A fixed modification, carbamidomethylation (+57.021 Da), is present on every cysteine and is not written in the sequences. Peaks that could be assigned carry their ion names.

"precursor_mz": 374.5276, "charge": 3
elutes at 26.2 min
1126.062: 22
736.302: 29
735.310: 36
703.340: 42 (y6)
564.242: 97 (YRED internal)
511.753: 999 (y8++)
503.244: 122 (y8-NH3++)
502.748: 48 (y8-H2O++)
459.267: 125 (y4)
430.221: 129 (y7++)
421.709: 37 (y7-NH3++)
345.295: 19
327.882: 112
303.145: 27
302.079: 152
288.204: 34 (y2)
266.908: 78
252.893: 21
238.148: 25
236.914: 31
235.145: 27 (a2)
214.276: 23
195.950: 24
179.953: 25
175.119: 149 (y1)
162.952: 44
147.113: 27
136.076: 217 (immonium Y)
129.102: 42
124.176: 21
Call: VYREDGNIR
Match probability: 0.99
Could also be: none close
Mods: none
Formula: C47H76N16O16
Share of listed intensity explained: 73%
Bonds covered: 6 of 8
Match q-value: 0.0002
Protein match: XRE family transcriptional regulator (BSQ49_04910, A0A3Q8CXE8)
Species: Liquorilactobacillus hordei
Residues the ladder does not order: E4-D5, G6-N7

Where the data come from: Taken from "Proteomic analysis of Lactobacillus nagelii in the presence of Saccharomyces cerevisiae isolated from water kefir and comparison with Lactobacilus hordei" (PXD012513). The sample: organism: Liquorilactobacillus hordei; strain: TMW 1.1822; material: whole culture cells; treatment: none (single culture); time: 10 hour; medium: water kefir medium. Proteins were subjected to digestion with trypsin. The spectra come from Q Exactive HF, and fragmentation was by HCD.